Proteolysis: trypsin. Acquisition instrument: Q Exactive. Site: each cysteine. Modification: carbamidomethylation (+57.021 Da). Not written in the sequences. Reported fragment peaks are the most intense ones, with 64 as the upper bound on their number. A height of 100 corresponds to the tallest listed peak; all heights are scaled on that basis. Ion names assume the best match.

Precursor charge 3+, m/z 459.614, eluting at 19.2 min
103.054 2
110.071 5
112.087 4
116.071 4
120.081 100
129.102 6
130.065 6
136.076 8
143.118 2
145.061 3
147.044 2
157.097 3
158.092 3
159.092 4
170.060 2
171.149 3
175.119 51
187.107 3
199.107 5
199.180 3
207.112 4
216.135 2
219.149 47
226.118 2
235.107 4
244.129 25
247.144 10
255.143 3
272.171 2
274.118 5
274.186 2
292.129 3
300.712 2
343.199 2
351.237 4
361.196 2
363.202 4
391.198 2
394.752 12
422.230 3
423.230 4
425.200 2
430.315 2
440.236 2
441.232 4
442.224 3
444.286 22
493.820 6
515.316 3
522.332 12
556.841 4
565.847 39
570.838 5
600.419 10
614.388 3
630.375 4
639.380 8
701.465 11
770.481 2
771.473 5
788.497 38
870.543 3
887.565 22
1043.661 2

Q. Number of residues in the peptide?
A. A total of 13 residues.

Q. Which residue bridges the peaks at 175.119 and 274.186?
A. The residue matching the gap of 99.067 is valine (V), residue mass 99.068.

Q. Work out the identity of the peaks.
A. 175.119 (y1 +R); 274.186 (y2 +V); 430.315 (y3 +K[+28.0313]); 600.419 (y5 +GL); 300.712 (y5 2+); 701.465 (y6 +T); 351.237 (y6 2+); 788.497 (y7 +S); 394.752 (y7 2+); 887.565 (y8 +V); 444.286 (y8 2+); 493.820 (y9 2+ +V); 1043.661 (y10 +G); 522.332 (y10 2+); 565.847 (y11 2+ +S); 639.380 (y12 2+ +F); 247.144 (b2 +VF); 391.198 (b4 +SG); 158.092 (y1-NH3); 770.481 (y7-H2O); 771.473 (y7-NH3); 870.543 (y8-NH3); 556.841 (y11-H2O 2+); 630.375 (y12-H2O 2+); 219.149 (a2); 363.202 (a4); 129.102 (int(GV-CO)); 145.061 (int(SG)); 157.097 (int(GV)); 187.107 (int(VS)); 207.112 (int(FS-CO)); 226.118 (int(SGV-H2O)); 235.107 (int(FS)); 244.129 (int(SGV)); 274.118 (int(FSG-H2O)); 292.129 (int(FSG)); 343.199 (int(SGVV)); 112.087 (Imm-R-NH3); 120.081 (Imm-F)

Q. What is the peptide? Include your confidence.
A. VFSGVVSTGLK[+28.0313]VR
Confidence: 90%
Other candidates: nothing close